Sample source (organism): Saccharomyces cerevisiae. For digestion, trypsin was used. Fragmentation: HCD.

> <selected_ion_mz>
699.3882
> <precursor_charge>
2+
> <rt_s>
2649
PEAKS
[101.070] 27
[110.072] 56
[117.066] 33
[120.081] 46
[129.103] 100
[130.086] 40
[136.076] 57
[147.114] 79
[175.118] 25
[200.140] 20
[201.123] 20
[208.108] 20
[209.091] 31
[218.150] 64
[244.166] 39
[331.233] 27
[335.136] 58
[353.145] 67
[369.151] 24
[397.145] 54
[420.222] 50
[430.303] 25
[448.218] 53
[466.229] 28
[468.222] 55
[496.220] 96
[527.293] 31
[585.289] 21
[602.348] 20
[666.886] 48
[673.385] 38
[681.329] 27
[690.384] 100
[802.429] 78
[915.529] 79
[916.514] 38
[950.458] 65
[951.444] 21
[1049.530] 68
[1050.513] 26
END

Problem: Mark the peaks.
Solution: 147.114: y1 | 218.150: y2 | 331.233: y3 | 430.303: y4 | 602.348: y6 | 673.385: y7 | 802.429: y8 | 915.529: y9 | 129.103: y1-H2O | 130.086: y1-NH3 | 200.140: y2-H2O | 201.123: y2-NH3 | 208.108: b2-H2O | 209.091: b2-NH3 | 353.145: b4-NH3 | 466.229: b5-NH3 | 950.458: b10-H2O | 951.444: b10-NH3 | 1049.530: b11-H2O | 1050.513: b11-NH3 | 101.070: a1 | 690.384: prec-H2O++

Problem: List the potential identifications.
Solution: QPGSIIEAGDVIAK
Chance of being right: 0.99